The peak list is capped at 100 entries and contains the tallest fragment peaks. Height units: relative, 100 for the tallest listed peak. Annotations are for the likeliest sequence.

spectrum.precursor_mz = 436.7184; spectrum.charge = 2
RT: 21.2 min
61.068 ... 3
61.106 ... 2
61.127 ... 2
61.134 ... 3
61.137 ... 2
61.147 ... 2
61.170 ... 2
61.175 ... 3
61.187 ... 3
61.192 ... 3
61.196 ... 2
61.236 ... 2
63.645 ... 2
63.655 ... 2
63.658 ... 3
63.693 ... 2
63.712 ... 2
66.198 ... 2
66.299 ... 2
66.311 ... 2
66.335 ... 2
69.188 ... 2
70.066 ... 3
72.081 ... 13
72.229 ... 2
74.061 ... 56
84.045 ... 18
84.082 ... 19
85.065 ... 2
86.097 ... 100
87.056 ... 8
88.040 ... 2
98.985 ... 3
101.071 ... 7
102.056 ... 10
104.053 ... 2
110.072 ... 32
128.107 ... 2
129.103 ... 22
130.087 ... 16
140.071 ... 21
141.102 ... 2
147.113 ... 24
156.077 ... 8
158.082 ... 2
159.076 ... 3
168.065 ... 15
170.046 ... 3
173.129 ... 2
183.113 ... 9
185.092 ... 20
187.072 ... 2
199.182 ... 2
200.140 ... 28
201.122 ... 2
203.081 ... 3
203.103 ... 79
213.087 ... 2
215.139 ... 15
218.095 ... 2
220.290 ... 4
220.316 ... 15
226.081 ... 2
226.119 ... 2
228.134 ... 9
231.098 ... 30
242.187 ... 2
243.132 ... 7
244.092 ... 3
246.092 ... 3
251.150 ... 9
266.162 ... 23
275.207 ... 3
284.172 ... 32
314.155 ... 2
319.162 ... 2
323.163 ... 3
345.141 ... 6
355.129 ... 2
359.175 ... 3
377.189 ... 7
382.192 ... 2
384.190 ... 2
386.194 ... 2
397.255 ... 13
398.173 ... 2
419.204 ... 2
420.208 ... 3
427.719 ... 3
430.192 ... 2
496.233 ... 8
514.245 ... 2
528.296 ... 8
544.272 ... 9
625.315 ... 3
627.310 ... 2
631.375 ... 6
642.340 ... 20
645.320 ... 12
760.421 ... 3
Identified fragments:
147.113: y1
284.172: y2
397.255: y3
528.296: y4
642.340: y5
386.194: y6²⁺
231.098: b2
345.141: b3
129.103: y1-H2O
130.087: y1-NH3
266.162: y2-H2O
625.315: y5-NH3
377.189: y6-H2O²⁺
213.087: b2-H2O
74.061: a1
203.103: a2
427.719: p-H2O²⁺
218.095: int(NM-CO)
226.081: int(EN-H2O)
244.092: int(EN)
246.092: int(NM)
251.150: int(LH)
359.175: int(NML)
382.192: int(MLH)
496.233: int(NMLH)
84.045: E-H2O immonium
84.082: K-NH3 immonium
86.097: L/I immonium
87.056: N immonium
102.056: E immonium
104.053: M immonium
110.072: H immonium
Assignment: TENMLHK (confidence 99%)
PTMs: none; Chemical formula: C36H61N11O12S; Calculated mass: 871.4222 Da; Matched intensity: 64%; Bond coverage: 6 of 6; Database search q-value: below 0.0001; Measured neutral mass: 871.422 Da; Order not fixed by the main ion series: none

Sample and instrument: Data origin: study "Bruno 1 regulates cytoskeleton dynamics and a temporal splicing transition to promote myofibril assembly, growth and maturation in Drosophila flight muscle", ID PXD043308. Sample source (organism): Drosophila melanogaster. The proteins had been digested by trypsin. For these measurements the instrument was Q Exactive HF and fragmentation was done by HCD.